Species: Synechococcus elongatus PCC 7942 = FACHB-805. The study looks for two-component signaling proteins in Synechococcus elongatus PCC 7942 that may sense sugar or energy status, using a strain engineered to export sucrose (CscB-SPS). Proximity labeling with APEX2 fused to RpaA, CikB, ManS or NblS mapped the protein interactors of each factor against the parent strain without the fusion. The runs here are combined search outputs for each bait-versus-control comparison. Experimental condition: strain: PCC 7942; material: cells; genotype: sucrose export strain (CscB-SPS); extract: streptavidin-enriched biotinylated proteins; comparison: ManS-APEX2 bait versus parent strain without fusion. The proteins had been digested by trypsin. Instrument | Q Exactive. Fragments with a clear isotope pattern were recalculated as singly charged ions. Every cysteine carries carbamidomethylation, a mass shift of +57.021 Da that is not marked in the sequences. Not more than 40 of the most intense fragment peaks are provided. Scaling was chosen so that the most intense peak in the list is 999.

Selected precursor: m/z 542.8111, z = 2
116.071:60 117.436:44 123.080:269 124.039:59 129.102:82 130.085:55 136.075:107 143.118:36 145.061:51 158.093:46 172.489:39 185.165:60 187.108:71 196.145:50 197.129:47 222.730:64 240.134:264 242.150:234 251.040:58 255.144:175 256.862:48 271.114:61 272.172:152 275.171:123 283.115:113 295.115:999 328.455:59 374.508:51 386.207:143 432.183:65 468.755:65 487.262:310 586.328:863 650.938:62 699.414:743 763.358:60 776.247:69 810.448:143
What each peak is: y2 (272.172); y4 (487.262); y5 (586.328); b2 (145.061); b4 (386.207); b7 (699.414); y1-NH3 (158.093); y2-NH3 (255.144); y7-NH3 (810.448); b3-H2O (240.134); int(LQ) (242.150)
Likeliest peptide: GSLQIVTNPR
How sure: 99%
Mods: none | Molecular formula: C46H81N15O15 | Theoretical neutral mass: 1083.6037 Da | Mass error: +3.7 ppm | Backbone bonds with an ion: 6 of 9 | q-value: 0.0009